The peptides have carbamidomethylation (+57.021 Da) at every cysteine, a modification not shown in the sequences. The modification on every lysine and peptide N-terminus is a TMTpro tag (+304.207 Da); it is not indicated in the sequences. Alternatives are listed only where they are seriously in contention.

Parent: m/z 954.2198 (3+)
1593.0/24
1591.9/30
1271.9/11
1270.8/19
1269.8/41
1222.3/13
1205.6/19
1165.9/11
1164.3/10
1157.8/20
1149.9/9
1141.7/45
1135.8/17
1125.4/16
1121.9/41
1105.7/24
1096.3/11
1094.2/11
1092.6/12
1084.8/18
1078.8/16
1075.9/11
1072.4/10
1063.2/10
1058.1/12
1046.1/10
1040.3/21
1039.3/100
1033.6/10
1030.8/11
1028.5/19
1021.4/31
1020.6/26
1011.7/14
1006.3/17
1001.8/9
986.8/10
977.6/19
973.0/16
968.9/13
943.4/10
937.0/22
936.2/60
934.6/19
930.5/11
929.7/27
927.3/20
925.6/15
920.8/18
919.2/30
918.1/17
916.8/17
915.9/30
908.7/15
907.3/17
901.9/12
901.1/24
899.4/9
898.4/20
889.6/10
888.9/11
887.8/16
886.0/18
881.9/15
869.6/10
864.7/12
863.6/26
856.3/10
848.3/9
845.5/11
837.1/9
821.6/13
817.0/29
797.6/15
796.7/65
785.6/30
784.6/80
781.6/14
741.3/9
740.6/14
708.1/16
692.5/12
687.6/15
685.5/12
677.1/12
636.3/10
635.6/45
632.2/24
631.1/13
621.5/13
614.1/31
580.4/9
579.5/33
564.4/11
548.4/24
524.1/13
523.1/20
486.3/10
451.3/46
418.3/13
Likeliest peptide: IPGIVPM(+15.99)QIPSPEVFEELIK
P(correct): 0.90
Mods: oxidation on M7 | Bond coverage: 7 of 19 | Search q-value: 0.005 | Observed mass: 2859.638 Da
Annotated peaks: 1039.3 = y15^2, 784.6 = b5, 796.7 = y11^2, 451.3 = y1, 635.6 = b9^2, 1269.8 = b9, 785.6 = b5 13C, 1591.9 = y11, 863.6 = b6-H2O, 1593.0 = y11 13C, 1205.6 = b19^2, 1270.8 = b9 13C, 1028.5 = b7 or b16^2, 1222.3 = y19^2, 418.3 = b1, 864.7 = b6-H2O 13C, 1092.6 = b17^2, 685.5 = b4, 564.4 = y2

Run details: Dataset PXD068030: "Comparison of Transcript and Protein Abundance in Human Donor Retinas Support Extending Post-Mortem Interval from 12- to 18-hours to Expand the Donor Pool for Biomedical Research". The sample derives from Homo sapiens. Sample conditions: material: retina (macular punch inferior to fovea); mixed in multiplex: post-mortem interval 12 h and 18 h, 7 donors; fraction: high pH fraction 90% acetonitrile. The protease here was trypsin. Recorded with CID fragmentation (instrument: Orbitrap Eclipse). Fragment m/z values are accurate only to about 0.5.